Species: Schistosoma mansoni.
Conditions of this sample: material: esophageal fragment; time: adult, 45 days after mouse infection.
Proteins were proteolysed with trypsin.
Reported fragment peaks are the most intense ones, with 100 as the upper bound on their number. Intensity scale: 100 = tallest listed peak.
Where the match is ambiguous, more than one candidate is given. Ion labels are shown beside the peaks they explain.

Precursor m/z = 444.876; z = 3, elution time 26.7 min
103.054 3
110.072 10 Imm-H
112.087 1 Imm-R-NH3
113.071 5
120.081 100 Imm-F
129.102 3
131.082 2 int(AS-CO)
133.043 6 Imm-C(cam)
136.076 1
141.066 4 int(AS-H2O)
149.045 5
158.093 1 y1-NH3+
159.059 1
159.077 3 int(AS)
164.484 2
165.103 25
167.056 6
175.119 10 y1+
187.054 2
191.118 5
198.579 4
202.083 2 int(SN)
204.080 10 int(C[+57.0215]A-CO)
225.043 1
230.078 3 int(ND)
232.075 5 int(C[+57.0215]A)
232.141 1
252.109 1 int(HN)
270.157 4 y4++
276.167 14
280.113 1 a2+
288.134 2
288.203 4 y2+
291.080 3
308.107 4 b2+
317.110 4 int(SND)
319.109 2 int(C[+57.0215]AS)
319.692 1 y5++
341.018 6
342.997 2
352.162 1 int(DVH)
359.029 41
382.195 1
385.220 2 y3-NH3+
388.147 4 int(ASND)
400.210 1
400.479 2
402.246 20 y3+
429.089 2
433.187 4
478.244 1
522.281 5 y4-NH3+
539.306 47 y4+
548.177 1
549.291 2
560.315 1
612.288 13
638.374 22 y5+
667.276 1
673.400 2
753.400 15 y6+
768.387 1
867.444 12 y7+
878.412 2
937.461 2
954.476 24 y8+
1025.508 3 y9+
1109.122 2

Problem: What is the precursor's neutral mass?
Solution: By the relation M = (m/z − 1.00728) × 3, M is 1331.606 Da.

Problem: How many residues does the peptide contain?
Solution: Number of residues: 11.

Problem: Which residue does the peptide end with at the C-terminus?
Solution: Arginine, symbol R.

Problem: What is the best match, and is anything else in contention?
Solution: FC[+57.0215]ASNDVHNIR
How sure: 0.99

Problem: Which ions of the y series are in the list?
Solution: y1, y2, y3, y4, y5, y6, y7, y8 and y9.

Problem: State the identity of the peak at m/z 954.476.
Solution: You are looking at y8+ at m/z 954.476, which corresponds to the last 8 residues (SNDVHNIR), charge 1+.

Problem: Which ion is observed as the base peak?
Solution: The peak at m/z 120.081 is Imm-F: the immonium ion of phenylalanine.